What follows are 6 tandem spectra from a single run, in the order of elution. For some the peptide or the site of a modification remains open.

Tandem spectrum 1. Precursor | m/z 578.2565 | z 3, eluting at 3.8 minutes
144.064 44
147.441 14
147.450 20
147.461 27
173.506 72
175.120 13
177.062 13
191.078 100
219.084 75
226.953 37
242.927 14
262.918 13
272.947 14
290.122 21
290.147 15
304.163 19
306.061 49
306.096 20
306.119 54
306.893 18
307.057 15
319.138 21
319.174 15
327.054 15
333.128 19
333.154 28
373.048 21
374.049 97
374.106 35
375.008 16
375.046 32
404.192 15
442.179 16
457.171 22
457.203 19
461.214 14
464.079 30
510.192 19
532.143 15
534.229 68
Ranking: unidentified

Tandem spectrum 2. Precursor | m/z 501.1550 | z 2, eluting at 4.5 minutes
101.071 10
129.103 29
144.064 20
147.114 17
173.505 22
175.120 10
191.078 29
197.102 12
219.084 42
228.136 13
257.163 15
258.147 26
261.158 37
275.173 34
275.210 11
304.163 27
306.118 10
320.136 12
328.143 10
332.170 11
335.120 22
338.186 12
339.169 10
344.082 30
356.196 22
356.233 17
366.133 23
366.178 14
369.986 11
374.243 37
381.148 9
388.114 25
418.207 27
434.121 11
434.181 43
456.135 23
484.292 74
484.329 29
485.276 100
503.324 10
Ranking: unidentified

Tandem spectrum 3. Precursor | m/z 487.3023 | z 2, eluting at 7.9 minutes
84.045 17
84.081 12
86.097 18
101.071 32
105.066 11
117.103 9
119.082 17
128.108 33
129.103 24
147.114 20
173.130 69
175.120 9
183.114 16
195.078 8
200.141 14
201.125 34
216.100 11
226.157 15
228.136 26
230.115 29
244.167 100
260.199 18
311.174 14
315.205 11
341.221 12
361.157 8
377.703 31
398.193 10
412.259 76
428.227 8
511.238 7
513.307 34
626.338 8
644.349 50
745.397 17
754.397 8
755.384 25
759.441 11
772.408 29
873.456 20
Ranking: unidentified

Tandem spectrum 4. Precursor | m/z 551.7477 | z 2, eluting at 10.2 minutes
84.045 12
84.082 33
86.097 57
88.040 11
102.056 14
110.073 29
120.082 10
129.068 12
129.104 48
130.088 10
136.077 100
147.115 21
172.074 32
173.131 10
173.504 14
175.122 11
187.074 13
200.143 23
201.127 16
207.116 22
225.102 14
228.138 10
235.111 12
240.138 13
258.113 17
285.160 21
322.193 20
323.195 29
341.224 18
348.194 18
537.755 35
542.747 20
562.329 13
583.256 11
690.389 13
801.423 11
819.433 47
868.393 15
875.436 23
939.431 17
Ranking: none found

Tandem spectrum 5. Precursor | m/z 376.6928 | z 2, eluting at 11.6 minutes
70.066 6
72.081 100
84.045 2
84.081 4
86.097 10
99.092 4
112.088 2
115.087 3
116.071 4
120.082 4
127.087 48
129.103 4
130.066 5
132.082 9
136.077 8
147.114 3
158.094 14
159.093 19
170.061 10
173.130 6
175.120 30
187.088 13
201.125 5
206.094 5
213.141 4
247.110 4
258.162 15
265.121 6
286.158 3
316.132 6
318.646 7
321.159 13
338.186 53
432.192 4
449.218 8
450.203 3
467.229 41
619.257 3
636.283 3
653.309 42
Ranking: no reliable match

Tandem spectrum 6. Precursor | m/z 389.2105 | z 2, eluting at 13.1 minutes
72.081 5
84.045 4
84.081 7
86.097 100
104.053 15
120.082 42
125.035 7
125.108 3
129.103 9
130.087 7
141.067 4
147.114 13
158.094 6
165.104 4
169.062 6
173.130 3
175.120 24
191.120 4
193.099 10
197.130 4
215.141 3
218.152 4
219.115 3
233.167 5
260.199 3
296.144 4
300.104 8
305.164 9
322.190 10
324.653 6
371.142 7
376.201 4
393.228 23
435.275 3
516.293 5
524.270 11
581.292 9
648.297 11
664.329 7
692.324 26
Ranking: unassigned

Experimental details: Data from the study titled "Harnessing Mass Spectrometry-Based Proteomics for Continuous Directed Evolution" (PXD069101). Species: Saccharomyces cerevisiae. Conditions of this sample: method: nano C18 LC, Orbitrap Fusion DDA, label-free. For digestion, trypsin was used. The fragments were produced by HCD.